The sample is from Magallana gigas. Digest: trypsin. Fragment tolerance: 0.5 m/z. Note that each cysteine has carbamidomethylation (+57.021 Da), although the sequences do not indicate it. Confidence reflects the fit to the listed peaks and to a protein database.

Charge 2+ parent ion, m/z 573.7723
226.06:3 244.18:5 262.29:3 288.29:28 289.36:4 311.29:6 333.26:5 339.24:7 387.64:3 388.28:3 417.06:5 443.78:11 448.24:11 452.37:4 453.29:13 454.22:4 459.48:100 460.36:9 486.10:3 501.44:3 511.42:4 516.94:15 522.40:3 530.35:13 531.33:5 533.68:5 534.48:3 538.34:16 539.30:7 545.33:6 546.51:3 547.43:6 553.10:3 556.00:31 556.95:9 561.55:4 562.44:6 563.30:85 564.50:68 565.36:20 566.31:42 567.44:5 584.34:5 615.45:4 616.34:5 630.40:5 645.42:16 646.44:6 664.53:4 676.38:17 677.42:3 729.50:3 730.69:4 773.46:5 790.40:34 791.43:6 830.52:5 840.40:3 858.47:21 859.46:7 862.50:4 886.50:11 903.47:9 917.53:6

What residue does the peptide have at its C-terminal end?
Arginine, R.

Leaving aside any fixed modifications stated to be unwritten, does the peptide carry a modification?
No modification to report.

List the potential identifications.
ENINIDDSAR
P(correct): 99%
Next best: n/a

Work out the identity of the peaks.
y3 at 333.26 | y4 at 448.24 | y5 at 563.30 | y6 at 676.38 | y7 at 790.40 | y8 at 903.47 | b2 at 244.18 | b5 at 584.34 | y5-H2O at 545.33 | y7-NH3 at 773.46 | y8-NH3 at 886.50 | b2-H2O at 226.06 | b3-H2O at 339.24 | b4-H2O at 453.29 | b5-H2O at 566.31 | y6 M+1 at 677.42 | y7 M+1 at 791.43

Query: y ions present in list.
y3, y4, y5, y6, y7 and y8.